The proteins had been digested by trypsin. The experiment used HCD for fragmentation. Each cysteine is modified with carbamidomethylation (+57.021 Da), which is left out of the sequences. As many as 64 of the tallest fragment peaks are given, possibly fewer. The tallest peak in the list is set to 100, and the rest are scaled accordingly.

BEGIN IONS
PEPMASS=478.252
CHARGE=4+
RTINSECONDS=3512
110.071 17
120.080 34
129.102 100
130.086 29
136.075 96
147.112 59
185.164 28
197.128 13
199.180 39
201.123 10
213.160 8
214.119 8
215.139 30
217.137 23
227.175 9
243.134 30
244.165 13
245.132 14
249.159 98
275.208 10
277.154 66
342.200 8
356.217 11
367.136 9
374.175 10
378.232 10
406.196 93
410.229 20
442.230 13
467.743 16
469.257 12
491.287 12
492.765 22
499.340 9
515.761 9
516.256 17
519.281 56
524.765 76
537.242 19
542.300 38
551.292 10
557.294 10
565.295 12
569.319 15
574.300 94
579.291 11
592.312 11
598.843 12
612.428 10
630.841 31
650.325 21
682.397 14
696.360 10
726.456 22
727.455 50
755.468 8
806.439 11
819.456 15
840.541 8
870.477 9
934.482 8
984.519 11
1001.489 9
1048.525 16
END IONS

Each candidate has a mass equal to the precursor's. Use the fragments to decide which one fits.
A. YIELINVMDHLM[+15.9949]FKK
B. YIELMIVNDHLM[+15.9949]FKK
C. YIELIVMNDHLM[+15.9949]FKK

Answer: B (YIELMIVNDHLM[+15.9949]FKK).

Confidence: 99%
Interpreted peaks: 110.071 immonium H, 120.080 immonium F, 129.102 y1-H2O, 130.086 y1-NH3, 136.075 immonium Y, 147.112 y1, 185.164 internal IV-CO, 213.160 internal IV, 214.119 internal VN, 215.139 internal IE-CO, 217.137 internal LM-CO, 243.134 internal IE, 245.132 internal LM, 249.159 a2, 275.208 y2, 277.154 b2, 356.217 internal IEL, 367.136 internal NDH, 374.175 internal ELM, 378.232 y6-CH4SO^2, 406.196 b3, 410.229 y6^2, 442.230 internal IVND, 467.743 y7^2, 491.287 a4, 492.765 y8-CH4SO^2, 515.761 y8-H2O^2, 516.256 y8-NH3^2, 519.281 b4, 524.765 y8^2, 542.300 y9-CH4SO^2, 565.295 y9-H2O^2, 574.300 y9^2, 598.843 y10-CH4SO^2, 630.841 y10^2, 650.325 b5, 682.397 y5, 696.360 y11^2, 819.456 y6, 870.477 y7-CH4SO, 934.482 y7, 984.519 y8-CH4SO, 1048.525 y8